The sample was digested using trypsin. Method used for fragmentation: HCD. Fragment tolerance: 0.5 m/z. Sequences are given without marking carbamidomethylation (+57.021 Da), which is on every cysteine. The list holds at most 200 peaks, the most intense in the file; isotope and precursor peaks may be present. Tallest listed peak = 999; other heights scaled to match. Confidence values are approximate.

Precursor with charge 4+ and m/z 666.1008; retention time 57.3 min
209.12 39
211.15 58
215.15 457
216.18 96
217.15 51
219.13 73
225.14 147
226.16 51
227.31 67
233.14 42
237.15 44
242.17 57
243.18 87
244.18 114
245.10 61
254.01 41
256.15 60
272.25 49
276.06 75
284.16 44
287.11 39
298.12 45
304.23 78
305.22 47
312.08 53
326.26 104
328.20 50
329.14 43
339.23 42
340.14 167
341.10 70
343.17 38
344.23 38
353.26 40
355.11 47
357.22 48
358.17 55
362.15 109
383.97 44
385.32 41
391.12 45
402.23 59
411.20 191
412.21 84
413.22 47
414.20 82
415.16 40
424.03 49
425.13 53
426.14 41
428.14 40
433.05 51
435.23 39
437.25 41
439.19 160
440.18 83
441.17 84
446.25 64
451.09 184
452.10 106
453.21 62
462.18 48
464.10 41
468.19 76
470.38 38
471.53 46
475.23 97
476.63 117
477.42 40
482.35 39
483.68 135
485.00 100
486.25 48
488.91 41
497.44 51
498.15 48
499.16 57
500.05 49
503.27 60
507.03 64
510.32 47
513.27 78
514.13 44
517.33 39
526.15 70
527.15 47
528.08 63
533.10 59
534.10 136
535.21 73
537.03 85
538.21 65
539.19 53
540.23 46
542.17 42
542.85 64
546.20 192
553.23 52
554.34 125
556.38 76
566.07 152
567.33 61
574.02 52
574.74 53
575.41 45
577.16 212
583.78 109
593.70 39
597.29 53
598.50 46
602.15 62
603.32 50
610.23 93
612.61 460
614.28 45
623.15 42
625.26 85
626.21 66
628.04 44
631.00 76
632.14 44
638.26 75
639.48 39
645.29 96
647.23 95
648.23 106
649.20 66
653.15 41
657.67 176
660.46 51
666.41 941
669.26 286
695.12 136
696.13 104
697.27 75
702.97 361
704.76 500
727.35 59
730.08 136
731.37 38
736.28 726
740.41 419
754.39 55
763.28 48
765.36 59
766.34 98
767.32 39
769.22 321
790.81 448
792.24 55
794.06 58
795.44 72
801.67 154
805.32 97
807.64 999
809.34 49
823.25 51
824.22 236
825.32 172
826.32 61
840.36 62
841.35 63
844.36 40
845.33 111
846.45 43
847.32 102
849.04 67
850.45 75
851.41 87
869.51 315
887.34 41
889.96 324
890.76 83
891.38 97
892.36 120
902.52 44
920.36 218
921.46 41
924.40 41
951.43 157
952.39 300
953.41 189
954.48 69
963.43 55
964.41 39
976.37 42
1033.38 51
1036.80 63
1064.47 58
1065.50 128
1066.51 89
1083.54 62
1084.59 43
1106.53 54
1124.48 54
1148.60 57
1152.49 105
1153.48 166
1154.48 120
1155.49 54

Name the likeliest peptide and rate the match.
ELDVVREQLTAAIASLKEEDFER [high]

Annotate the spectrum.
y3 = 451.09; y4 = 566.07; y5 = 695.12; y6 = 824.22; y7 = 952.39; y8 = 1065.50; y9 = 1152.49; y11++ = 669.26; y12++ = 704.76; y14++ = 790.81; y18+++ = 702.97; b2 = 243.18; b7 = 841.35; b3-H2O = 340.14; b4-H2O = 439.19; b8-H2O = 951.43; a2 = 215.15; y7 isotope = 953.41; y8 isotope = 1066.51

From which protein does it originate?
Uncharacterized protein YuaE (yuaE, O32078), residues 100 to 122.

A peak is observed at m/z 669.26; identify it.
At m/z 669.26 the ion is y11++, which denotes the last 11 residues (IASLKEEDFER), charge 2+.